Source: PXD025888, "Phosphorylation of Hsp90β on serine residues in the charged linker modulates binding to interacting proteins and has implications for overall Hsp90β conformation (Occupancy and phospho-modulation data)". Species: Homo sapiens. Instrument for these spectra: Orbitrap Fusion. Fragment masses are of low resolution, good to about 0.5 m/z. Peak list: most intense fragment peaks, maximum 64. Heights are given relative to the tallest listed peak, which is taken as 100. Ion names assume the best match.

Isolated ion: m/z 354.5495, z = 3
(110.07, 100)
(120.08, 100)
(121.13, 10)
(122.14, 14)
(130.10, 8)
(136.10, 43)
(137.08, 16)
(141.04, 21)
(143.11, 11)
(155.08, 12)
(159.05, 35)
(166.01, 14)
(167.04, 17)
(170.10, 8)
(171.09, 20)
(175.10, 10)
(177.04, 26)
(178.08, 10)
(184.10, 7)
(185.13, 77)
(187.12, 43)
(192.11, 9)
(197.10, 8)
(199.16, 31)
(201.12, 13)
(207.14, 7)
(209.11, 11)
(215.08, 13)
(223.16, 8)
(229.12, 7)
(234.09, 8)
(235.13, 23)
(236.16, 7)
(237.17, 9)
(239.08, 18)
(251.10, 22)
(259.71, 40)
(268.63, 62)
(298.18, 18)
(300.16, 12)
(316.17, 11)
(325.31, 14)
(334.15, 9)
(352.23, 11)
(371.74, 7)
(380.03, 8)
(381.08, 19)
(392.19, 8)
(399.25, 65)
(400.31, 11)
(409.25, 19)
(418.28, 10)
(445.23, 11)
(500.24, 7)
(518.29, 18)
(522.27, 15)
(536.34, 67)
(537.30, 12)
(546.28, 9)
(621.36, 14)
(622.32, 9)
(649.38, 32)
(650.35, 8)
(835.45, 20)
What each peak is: y1 +R[Label:13C(6)15N(4)] 185.13; y2 +L 298.18; y3 +T 399.25; y4 +H 536.34; y4++ 268.63; y5 +L 649.38; y5++ 325.31; y7 +GE 835.45; y7++ 418.28; b4++ 207.14; b2-H2O 209.11; a2 199.16; imm H 110.07; y3 M+1 400.31; y4 M+1 537.30; y5 M+1 650.35
Call: LLGELHTLR[Label:13C(6)15N(4)], 99%
Modified residues: a heavy SILAC label on R9; Theoretical neutral mass: 1060.6268 Da; Precursor mass error: -0.2 ppm; Source protein: Pericentriolar material 1 protein (PCM1, Q15154); Protein's organism: Homo sapiens; Neutral mass: 1060.627 Da